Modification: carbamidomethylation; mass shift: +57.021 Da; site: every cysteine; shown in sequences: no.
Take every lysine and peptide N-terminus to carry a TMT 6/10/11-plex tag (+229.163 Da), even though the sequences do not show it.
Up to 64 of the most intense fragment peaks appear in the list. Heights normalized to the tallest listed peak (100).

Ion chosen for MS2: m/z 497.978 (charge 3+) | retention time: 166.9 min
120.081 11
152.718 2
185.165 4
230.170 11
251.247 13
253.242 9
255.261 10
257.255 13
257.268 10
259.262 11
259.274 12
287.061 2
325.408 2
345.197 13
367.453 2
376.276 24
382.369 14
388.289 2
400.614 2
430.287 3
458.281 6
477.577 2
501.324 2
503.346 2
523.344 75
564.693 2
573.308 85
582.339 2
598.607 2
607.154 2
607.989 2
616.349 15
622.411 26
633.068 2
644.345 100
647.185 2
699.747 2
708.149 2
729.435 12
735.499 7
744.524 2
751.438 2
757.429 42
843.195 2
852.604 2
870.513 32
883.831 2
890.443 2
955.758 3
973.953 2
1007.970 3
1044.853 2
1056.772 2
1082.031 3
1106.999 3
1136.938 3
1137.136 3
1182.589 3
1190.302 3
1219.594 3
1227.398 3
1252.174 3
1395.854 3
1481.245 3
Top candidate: DIDAILVFK - 0.99
Molecular formula: C65[13C]8H120N12[15N]2O18 | Share of listed intensity explained: 71% | Observed mass: 1490.912 Da
Fragment matches:
y1 376.28
y2 523.34
y3 622.41
y4 735.50
b1 345.20
b2 458.28
b3 573.31
b4 644.35
b5 757.43
b6 870.51
a2 430.29
a4 616.35
a5 729.44
imm. F 120.08
tag ion 230.17

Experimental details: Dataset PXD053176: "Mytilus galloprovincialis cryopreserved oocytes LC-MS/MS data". organism=Mytilus galloprovincialis. Recorded for this sample: material: oocytes; multiplexed conditions: seawater control, DMSO 1.5 M, ethylene glycol 1.5 M, each cryoprotectant with flash freezing or monitored slow freezing; fraction: 6. The peptides come from proteins digested with trypsin. Measurements were performed with LTQ Orbitrap Elite as the instrument.